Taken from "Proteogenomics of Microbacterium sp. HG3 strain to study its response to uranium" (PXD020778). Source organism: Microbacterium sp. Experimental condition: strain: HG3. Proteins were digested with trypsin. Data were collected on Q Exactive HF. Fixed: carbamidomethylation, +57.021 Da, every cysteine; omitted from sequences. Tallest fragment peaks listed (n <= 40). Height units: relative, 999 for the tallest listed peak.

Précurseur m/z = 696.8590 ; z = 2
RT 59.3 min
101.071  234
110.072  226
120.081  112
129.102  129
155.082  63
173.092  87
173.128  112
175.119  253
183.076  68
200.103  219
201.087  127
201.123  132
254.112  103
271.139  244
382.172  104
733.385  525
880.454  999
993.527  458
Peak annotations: Q immonium = 101.071, F immonium = 120.081, a2 = 173.092, y1 = 175.119, b2-H2O = 183.076, internal AQ = 200.103, b2 = 201.087, b3-H2O = 254.112, internal AAQ = 271.139, b4-H2O = 382.172, y7 = 733.385, y8 = 880.454
Likeliest peptide: EAAQLFSESAIAR
Est. probability: 0.90
Modifications: none | Molecular formula: C60H97N17O21 | Share of listed intensity explained: 73% | Backbone bonds with an ion: 4 of 12 | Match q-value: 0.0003 | Measured neutral mass: 1391.703 Da | Stretches of unproven order: E1-A2, A3-L5, S7-A12